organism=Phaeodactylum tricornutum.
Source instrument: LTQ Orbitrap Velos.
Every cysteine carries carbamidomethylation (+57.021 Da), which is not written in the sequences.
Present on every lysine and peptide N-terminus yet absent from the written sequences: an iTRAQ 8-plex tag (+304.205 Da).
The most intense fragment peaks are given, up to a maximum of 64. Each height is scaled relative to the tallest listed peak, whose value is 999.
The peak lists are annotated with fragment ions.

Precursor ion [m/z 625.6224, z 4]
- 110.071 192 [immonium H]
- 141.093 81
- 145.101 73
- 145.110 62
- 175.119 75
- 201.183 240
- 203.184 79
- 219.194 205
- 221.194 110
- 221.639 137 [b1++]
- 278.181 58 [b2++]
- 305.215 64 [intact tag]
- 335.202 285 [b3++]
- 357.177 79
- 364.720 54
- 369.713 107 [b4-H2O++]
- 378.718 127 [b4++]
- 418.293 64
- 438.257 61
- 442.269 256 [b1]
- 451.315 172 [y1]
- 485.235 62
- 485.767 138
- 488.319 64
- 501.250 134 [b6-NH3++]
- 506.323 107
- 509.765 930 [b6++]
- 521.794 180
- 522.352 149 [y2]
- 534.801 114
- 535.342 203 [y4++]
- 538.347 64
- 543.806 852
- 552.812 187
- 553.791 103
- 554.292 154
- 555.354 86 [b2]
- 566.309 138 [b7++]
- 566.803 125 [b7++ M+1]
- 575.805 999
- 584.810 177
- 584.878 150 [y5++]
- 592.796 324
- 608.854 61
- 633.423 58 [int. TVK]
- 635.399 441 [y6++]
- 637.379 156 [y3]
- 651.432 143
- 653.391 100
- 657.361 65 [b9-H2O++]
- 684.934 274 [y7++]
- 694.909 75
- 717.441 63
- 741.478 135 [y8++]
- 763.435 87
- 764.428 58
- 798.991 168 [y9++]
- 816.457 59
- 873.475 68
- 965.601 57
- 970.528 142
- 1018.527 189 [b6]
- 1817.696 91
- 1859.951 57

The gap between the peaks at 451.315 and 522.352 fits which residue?
That is a gap of 71.037, so it matches alanine (A) (residue mass 71.037).

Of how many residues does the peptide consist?
A total of 14 residues.

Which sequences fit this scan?
HLNSFDIVTVKDAK
Confidence: 99%

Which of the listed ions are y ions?
y1, y2, y3, y4, y5, y6, y7, y8 and y9.

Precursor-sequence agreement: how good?
Theory gives m/z 625.6229; the error is then -0.8 ppm.

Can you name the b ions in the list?
b1, b2, b3, b4, b6 and b7.

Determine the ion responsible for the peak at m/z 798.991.
The signal at m/z 798.991 corresponds to y9++, namely the last 9 residues (DIVTVKDAK), charge 2+.